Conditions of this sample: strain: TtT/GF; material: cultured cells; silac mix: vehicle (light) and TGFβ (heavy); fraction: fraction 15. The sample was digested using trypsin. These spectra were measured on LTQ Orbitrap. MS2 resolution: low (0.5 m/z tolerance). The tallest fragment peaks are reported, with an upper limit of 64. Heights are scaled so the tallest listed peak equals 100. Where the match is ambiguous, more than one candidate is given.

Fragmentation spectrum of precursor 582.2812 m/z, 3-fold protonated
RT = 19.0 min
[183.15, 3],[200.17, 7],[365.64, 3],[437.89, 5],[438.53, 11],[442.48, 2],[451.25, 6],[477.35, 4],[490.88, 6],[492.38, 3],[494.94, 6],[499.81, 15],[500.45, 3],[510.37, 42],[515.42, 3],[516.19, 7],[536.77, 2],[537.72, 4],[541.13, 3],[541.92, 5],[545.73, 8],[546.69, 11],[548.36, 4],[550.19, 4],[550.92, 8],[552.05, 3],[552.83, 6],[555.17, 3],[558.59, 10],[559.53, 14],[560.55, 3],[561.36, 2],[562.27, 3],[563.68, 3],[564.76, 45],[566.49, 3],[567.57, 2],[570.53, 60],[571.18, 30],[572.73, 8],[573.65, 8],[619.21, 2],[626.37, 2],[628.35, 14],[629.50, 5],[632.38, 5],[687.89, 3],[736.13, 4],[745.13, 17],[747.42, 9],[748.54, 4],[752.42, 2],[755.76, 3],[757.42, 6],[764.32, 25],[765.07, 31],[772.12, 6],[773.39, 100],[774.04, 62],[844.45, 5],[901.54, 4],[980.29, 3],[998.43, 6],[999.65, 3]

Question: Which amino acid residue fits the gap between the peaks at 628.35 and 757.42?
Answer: Between the peaks lies a gap of 129.07, matching glutamate (E), for which the residue mass is 129.04.

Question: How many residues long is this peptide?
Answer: A total of 17 residues.

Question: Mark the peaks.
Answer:
ion	m/z
b2-NH3+	183.15
b2+	200.17
b10++	494.94
y10++	499.81
b11++	559.53
y5+	571.18
b6+	619.21
y6+	628.35
y6+ iso1	629.50
y12++	632.38
y14++	745.13
b7+	747.42
b7+ iso1	748.54
y7+	757.42
y15-H2O++	764.32
y15++	773.39
y10+	998.43

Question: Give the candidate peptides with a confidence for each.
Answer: AQGPQHQPGSEGPSYAK(+6.02) [near certain, 99%]

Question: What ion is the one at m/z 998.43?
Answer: The signal at m/z 998.43 is annotated y10+: the last 10 residues (PGSEGPSYAK), charge 1+.